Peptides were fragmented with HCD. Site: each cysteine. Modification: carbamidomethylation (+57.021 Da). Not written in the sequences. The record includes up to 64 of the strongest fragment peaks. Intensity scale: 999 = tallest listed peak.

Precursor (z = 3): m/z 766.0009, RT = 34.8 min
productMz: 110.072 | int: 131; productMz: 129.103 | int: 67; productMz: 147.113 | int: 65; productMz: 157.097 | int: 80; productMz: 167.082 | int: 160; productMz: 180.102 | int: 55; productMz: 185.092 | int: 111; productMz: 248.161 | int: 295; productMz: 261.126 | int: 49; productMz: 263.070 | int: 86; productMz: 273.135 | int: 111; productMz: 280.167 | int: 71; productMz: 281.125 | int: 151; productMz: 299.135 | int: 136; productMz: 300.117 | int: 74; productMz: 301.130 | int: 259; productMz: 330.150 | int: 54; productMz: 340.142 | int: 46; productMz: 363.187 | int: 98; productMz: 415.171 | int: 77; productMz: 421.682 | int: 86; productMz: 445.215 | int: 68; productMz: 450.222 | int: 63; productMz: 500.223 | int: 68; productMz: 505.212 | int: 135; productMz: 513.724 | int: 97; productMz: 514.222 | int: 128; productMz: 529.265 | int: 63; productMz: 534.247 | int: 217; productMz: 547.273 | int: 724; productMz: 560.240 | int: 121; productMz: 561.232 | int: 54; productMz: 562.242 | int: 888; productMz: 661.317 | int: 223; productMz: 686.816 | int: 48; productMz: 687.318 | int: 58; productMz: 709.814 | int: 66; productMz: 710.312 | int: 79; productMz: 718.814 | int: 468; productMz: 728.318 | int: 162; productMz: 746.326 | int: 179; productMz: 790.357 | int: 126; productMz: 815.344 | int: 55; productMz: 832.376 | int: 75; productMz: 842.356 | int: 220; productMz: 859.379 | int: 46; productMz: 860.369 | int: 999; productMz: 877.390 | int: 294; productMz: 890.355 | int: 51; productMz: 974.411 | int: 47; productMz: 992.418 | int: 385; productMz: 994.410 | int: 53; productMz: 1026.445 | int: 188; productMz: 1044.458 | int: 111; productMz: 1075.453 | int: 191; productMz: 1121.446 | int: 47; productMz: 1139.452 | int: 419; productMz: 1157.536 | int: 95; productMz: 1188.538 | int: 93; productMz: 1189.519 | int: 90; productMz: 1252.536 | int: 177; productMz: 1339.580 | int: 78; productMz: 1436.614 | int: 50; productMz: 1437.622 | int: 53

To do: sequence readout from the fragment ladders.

The precursor ion (m/z 766.0009, charge 3+) has a neutral mass of 2294.981 Da.

y series, read from the C-terminus, beginning at water plus a proton (19.018):
y1 147.113: +128.095 = K
y2 248.161: +101.048 = T
y3 363.187: +115.026 = D
y4 450.222: +87.035 = S
y5 547.273: +97.051 = P
y6 661.317: +114.044 = N
y7 790.357: +129.040 = E
y8 877.390: +87.033 = S
y9 992.418: +115.028 = D
y10 1139.452: +147.034 = M(+15.99)
y11 1252.536: +113.084 = L/I
y12 1339.580: +87.044 = S
y13 1436.614: +97.034 = P
Mass difference, last y ion to MH+: 859.37 = a stretch that the mass alone does not identify

b ladder (N-terminus first), start = proton (1.007):
b2 301.130: +300.123 = perhaps H + Y, or N + W (order unknown)
b ion 415.171: +114.041 = perhaps N, or G + G
b ion 562.242: +147.071 = F
b ion 746.326: +184.084 = perhaps P + S (order unknown)
b ion 860.369: +114.043 = N
b ion 1044.458: +184.089 = perhaps P + S (order unknown)
b ion 1157.536: +113.078 = L/I

Result: <gap 300.123><gap 114.041>F<gap 184.084>NPSLM[Oxidation]DSENPSDTK, incomplete where a mass is shown. I and L are not distinguished.

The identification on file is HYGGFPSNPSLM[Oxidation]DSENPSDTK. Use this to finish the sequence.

300.123 = HY (calculated 300.122)
114.041 = GG (calculated 114.043)
184.084 = PS (calculated 184.085)
Peptide mass: 2294.975 Da (calculated).

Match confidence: very strong, 99%
Ions assigned: 147.113: y_1+ +K; 248.161: y_2+ +T; 363.187: y_3+ +D; 450.222: y_4+ +S; 547.273: y_5+ +P; 661.317: y_6+ +N; 790.357: y_7+ +E; 877.390: y_8+ +S; 992.418: y_9+ +D; 1139.452: y_10+ +M[Oxidation]; 1252.536: y_11+ +L; 1339.580: y_12+ +S; 1436.614: y_13+ +P; 718.814: y_13++; 301.130: b_2+ +HY; 415.171: b_4+ +GG; 562.242: b_5+ +F; 330.150: b_6++ +P; 746.326: b_7+ +S; 860.369: b_8+ +N; 1044.458: b_10+ +PS; 1157.536: b_11+ +L; 129.103: y_1-H2O+; 529.265: y_5-H2O+; 859.379: y_8-H2O+; 974.411: y_9-H2O+; 1075.453: y_10-CH4SO+; 1121.446: y_10-H2O+; 1188.538: y_11-CH4SO+; 686.816: y_13-CH4SO++; 709.814: y_13-H2O++; 340.142: b_3-H2O+; 728.318: b_7-H2O+; 842.356: b_8-H2O+; 421.682: b_8-H2O++; 1026.445: b_10-H2O+; 513.724: b_10-H2O++; 514.222: b_10-NH3++; 273.135: a_2+; 534.247: a_5+; 832.376: a_8+; 157.097: int PS-CO; 167.082: int PS-H2O; 185.092: int PS; 261.126: int LM[Oxidation]; 263.070: int M[Oxidation]D; 281.125: int PSN-H2O; 299.135: int PSN; 300.117: int PSD; 445.215: int PSLM[Oxidation]; 560.240: int PSLM[Oxidation]D; 110.072: imm(H); 687.318: y_13-CH4SO++ M+1; 710.312: y_13-H2O++ M+1; 1437.622: y_13+ M+1